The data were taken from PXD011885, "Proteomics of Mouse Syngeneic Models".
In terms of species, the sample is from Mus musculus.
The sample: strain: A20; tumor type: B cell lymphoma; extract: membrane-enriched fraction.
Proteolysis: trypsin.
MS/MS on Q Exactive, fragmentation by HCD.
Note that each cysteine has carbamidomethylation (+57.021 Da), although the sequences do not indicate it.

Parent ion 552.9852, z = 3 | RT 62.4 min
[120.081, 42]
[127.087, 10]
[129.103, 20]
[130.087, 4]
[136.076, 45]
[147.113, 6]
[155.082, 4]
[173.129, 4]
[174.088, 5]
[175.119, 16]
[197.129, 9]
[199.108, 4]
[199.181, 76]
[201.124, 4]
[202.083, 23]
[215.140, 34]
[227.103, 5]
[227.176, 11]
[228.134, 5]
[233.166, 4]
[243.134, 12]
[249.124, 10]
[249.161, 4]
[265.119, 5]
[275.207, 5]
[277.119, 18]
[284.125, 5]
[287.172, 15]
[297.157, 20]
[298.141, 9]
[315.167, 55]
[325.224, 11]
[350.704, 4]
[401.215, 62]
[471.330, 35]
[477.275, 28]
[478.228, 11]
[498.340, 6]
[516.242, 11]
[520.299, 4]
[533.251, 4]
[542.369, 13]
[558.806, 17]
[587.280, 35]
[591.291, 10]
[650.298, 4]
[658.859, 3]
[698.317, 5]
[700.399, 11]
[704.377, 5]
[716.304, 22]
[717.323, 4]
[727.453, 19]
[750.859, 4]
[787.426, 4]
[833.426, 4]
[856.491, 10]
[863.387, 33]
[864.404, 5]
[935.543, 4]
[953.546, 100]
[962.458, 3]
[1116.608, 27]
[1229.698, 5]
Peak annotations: {"129.103": "y1-H2O", "130.087": "y1-NH3", "136.076": "Y immonium", "147.113": "y1", "173.129": "SL-CO internal", "174.088": "NS-CO internal", "197.129": "PV internal", "199.108": "PE-CO internal", "199.181": "a2", "201.124": "SL internal", "202.083": "NS internal", "227.103": "PE internal", "227.176": "b2", "228.134": "IN internal", "275.207": "y2", "284.125": "PEG internal", "297.157": "QAP internal", "315.167": "INS internal", "325.224": "PVK internal", "471.330": "y4", "477.275": "y9++", "478.228": "NSLY internal", "542.369": "y5", "558.806": "y10++", "658.859": "y12++", "727.453": "y7", "856.491": "y8", "935.543": "y9-H2O", "953.546": "y9", "1116.608": "y10", "1229.698": "y11"}
Potential peptides:
1) LINSLYPEGQAPVKK (0.99)
Modified residues: none
Molecular formula: C76H125N19O22
Monoisotopic mass: 1655.9247 Da
Explained intensity: 58%
Protein match: Transgelin-2 (Tagln2, Q9WVA4)
Protein positions: 65-79
Protein's organism: Mus musculus
Observed mass: 1655.934 Da
Order not shown by the fragments: G9-Q10, P12-V13
Probable co-eluting peptide: ELFEADPER, charge 2, m/z 553.26; its peaks: y1 175.119, b2 243.134, y3 401.215, y4 516.242, y5 587.280, y7 863.387